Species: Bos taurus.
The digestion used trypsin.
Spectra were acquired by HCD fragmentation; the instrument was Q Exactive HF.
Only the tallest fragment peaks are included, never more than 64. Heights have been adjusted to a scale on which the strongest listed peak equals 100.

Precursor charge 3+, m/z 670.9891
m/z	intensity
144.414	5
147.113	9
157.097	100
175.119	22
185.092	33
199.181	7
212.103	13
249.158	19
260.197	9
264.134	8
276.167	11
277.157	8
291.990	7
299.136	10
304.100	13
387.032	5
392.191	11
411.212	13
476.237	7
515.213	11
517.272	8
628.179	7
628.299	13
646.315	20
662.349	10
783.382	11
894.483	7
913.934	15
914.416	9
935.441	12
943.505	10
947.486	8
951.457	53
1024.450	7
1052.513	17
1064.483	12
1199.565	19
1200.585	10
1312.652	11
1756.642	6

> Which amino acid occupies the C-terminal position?
R (arginine).

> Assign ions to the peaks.
| m/z | ion |
|---|---|
| 175.119 | y1 |
| 517.272 | y4 |
| 646.315 | y5 |
| 783.382 | y6 |
| 392.191 | y6(2+) |
| 951.457 | y8 |
| 476.237 | y8(2+) |
| 1052.513 | y9 |
| 1199.565 | y10 |
| 1312.652 | y11 |
| 913.934 | y16(2+) |
| 185.092 | b2 |
| 628.299 | y5-18 |
| 264.134 | b3-18 |
| 157.097 | a2 |
| 212.103 | PN internal |
| 299.136 | PNS internal |
| 515.213 | PNSSE internal |

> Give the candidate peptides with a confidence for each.
SPPNSSEIFTPAHEENVR, probability 99%